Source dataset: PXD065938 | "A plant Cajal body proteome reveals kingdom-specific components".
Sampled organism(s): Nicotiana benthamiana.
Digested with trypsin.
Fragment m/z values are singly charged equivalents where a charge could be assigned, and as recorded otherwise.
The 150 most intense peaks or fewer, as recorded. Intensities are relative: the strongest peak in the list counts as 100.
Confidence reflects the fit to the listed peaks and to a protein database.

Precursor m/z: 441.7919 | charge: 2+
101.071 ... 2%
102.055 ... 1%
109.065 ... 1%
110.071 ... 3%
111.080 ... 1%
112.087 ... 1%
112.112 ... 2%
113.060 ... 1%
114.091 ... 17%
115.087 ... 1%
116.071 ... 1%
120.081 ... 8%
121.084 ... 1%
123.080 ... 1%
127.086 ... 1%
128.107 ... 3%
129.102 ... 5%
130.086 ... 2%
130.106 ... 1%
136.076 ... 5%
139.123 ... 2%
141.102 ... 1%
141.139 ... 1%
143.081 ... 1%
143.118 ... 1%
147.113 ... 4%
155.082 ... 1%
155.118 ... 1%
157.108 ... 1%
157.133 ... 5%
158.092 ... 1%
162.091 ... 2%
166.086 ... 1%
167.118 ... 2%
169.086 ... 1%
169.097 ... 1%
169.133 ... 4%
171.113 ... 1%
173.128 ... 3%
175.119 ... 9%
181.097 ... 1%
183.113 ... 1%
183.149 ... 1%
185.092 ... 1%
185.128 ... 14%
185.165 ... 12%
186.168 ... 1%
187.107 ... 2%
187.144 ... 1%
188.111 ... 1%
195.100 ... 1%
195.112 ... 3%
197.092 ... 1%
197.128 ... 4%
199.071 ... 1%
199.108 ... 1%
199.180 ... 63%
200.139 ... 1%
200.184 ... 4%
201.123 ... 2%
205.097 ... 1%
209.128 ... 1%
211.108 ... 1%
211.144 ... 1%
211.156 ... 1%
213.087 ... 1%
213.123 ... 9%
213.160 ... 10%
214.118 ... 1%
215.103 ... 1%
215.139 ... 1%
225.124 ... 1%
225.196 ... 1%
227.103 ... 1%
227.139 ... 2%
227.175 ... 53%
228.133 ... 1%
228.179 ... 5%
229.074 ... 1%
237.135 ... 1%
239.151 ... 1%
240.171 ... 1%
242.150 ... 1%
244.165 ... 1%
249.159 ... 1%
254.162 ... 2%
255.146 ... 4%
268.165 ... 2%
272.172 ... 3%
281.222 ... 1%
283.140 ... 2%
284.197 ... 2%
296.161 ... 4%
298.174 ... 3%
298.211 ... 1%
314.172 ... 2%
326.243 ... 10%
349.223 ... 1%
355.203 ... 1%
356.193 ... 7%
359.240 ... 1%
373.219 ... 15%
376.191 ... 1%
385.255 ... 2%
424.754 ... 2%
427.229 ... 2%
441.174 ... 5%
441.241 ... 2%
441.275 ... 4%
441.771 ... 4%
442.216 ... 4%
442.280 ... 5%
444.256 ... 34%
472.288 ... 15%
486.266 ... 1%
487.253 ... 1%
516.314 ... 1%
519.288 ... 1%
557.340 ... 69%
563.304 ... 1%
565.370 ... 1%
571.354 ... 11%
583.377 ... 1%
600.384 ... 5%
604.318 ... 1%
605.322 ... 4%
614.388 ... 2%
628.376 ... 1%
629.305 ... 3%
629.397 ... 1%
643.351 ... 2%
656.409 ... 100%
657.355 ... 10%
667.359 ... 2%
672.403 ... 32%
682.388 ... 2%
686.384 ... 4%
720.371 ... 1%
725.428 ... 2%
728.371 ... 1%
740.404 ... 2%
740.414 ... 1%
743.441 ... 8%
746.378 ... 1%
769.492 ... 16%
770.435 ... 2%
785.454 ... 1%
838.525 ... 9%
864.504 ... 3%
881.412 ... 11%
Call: ILVLAPTR
Est. probability: 0.95
Molecular formula: C41H75N11O10
Calculated monoisotopic mass: 881.5698 Da
Explained intensity: 58%
Bond coverage: 6 of 7
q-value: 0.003
Precursor neutral mass: 881.569 Da
Order not fixed by the main ion series: P6-T7
Fragment assignments: y(1) 175.119 | y(3) 373.219 | y(4) 444.256 | y(5) 557.340 | y(6) 656.409 | y(7) 769.492 | b(2) 227.175 | b(3) 326.243 | y(1)-H2O 157.108 | y(1)-NH3 158.092 | y(3)-NH3 356.193 | y(4)-NH3 427.229 | y(4)-NH3^2+ 214.118 | a(2) 199.180 | AP-CO internal 141.102 | LA-CO internal 157.133 | AP internal 169.097 | PT-CO internal 171.113 | PT-H2O internal 181.097 | LA internal 185.128 | LV-CO internal 185.165 | PT internal 199.108 | LV internal 213.160 | VLA internal 284.197 | imm(R-NH3) 112.087 | LV-CO internal 13C 186.168 | a(2) 13C 200.184 | b(2) 13C 228.179